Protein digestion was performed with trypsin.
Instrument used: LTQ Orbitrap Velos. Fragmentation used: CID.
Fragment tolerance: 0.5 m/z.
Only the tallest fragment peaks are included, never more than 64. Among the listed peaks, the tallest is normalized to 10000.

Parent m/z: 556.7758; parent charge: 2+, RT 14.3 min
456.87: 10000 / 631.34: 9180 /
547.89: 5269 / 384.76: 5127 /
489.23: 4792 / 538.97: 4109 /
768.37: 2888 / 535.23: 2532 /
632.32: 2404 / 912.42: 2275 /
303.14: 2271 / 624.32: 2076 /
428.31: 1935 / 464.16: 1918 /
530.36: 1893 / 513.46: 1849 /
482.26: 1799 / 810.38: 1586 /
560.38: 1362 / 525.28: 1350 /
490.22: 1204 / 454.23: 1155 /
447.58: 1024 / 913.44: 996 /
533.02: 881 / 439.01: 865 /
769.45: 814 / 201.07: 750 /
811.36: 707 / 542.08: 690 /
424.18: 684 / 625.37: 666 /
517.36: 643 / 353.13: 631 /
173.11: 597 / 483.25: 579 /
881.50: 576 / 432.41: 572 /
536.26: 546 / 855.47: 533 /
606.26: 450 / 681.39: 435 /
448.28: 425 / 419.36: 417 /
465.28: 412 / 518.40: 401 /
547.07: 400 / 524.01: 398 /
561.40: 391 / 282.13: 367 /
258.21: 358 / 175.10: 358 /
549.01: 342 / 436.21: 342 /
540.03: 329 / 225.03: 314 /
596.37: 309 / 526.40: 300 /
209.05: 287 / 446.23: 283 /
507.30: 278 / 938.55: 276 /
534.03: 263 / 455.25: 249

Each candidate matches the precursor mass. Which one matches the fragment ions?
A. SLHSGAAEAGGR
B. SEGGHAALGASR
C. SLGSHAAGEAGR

It is C, SLGSHAAGEAGR.

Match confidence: firm
Labelled peaks: y1 at 175.10, y3 at 303.14, y5 at 489.23, y6 at 560.38, y7 at 631.34, y8 at 768.37, y8 2+ at 384.76, y9 at 855.47, y9 2+ at 428.31, y10 at 912.42, y10 2+ at 456.87, y11 2+ at 513.46, b2 at 201.07, b3 at 258.21, b5 at 482.26, b7 at 624.32, b8 at 681.39, b9 at 810.38, b10 at 881.50, b11 at 938.55, b5-H2O at 464.16, b6-H2O at 535.23, b7-H2O at 606.26, a2 at 173.11, a5 at 454.23, a6 at 525.28, a7 at 596.37, prec-H2O 2+ at 547.89, b5-H2O M+1 at 465.28, b5 M+1 at 483.25, y5 M+1 at 490.22, b6-H2O M+1 at 536.26, y6 M+1 at 561.40, b7 M+1 at 625.37, y7 M+1 at 632.32, y8 M+1 at 769.45, b9 M+1 at 811.36, y10 M+1 at 913.44